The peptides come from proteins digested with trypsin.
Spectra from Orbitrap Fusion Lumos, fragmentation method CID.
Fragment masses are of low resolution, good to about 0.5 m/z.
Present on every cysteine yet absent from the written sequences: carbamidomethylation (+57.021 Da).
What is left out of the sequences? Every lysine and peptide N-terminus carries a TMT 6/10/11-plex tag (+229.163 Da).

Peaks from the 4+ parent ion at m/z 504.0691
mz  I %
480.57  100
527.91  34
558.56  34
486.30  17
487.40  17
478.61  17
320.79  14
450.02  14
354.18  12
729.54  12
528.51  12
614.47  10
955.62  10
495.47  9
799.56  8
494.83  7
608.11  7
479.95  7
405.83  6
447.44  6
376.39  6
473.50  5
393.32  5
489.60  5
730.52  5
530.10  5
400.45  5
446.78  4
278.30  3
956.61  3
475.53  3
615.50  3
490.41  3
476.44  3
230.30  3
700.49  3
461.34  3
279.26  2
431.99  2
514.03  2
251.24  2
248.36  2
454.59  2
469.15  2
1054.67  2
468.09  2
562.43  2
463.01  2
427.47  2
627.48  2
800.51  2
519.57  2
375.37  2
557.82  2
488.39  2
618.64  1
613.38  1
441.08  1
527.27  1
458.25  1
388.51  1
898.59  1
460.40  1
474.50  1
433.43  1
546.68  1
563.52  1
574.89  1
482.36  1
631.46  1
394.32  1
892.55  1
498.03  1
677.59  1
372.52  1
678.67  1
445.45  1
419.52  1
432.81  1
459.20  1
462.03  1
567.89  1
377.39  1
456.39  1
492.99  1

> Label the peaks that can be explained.
376.39: y1+
377.39: y1+ isotope
431.99: y3++
450.02: b6++
478.61: b7++
480.57: y4++
527.91: b8++
530.10: y5++
558.56: y6++
608.11: y7++
700.49: b4+
799.56: b5+
800.51: b5+ isotope
955.62: b7+
956.61: b7+ isotope

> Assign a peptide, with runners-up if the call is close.
* ILEDVVGVPEKK (confident, 99%)

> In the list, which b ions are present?
b4, b5, b6, b7 and b8.

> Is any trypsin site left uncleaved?
The enzyme failed to cut after K11, giving a count of 1.